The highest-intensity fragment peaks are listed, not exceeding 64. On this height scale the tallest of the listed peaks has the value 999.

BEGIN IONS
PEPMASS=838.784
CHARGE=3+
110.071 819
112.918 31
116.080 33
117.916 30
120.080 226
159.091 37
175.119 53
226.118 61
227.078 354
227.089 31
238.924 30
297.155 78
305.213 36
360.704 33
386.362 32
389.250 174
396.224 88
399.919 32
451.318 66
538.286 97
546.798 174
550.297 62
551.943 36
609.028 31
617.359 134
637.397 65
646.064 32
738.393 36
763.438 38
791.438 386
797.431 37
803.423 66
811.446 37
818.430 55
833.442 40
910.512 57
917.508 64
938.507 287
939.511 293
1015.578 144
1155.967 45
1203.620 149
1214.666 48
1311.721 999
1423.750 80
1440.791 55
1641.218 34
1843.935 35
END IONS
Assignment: [TMTpro]-NMIGAFHQPQAVLADIDTLR (0.99)
Modified residues: a TMTpro tag on the N-terminus
Molecular formula: C105[13C]7H181N29[15N]2O32S
Share of listed intensity explained: 73%
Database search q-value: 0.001
Measured neutral mass: 2513.330 Da
Order taken from the database: N1-M2, I3-A5, Q10-A11, V12-L13, A14-D15, I16-D17, T18-L19
Ion assignments:
- Imm-H, 110.071
- Imm-F, 120.080
- y1, 175.119
- int. QP, 226.118
- int. PQA, 297.155
- tag ion, 305.213
- y3, 389.250
- int. PQAV, 396.224
- b7²⁺, 538.286
- b2, 550.297
- y5, 617.359
- a5, 763.438
- b5, 791.438
- y7, 803.423
- a6, 910.512
- b6, 938.507
- b6 M+1, 939.511
- y9, 1015.578
- b8, 1203.620
- y11, 1214.666
- y12, 1311.721

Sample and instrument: The proteins underwent trypsin digestion. Mass spectrometer: Orbitrap Exploris 480. Processing: isotope clusters collapsed and converted to charge 1; other peaks left as measured.